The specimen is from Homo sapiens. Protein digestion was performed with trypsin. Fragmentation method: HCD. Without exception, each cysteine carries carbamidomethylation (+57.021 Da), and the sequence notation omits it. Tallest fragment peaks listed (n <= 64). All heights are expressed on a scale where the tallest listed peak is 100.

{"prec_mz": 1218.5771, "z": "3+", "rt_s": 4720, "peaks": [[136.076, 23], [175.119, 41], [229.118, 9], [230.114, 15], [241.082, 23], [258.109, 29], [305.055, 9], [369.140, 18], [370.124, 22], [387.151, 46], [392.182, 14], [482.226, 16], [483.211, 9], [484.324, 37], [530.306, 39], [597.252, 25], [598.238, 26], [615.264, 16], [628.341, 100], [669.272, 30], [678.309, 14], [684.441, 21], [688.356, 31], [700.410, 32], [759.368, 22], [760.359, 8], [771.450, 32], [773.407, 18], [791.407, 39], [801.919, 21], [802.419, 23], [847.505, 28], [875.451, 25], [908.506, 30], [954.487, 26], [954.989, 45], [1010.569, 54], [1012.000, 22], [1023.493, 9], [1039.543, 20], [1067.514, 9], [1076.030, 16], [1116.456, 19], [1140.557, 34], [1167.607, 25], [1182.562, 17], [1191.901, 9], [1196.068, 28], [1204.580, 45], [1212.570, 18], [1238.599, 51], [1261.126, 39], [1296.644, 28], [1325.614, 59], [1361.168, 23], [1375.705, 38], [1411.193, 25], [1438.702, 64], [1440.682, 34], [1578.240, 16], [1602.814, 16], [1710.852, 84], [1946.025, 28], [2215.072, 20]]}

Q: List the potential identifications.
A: {"QEELDAM[Oxidation]TQALQEQDSAFGAVHAQMHAAVGQLGR": 0.99}

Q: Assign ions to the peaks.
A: y1 175.119, int LD 229.118, a2 230.114, b2-NH3 241.082, b2 258.109, b3-H2O 369.140, b3-NH3 370.124, b3 387.151, b4-H2O 482.226, b4-NH3 483.211, y5 530.306, b5-H2O 597.252, b5-NH3 598.238, b5 615.264, b6-NH3 669.272, y13++ 688.356, y7 700.410, y8 771.450, y15++ 773.407, y16++ 801.919, y16++ M+1 802.419, y17++ 875.451, y9 908.506, y19++ 954.487, y19++ M+1 954.989, y20++ 1012.000, y10 1039.543, y21-NH3++ 1067.514, y21++ 1076.030, b10-NH3 1116.456, y22++ 1140.557, y11 1167.607, b11-CH4SO 1182.562, y23-NH3++ 1196.068, y23++ 1204.580, prec-H2O+++ 1212.570, y24++ 1261.126, y25++ 1296.644, y13 1375.705, y27++ 1411.193

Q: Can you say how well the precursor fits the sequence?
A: Referenced to the computed m/z of 1218.5739, the error is +2.6 ppm.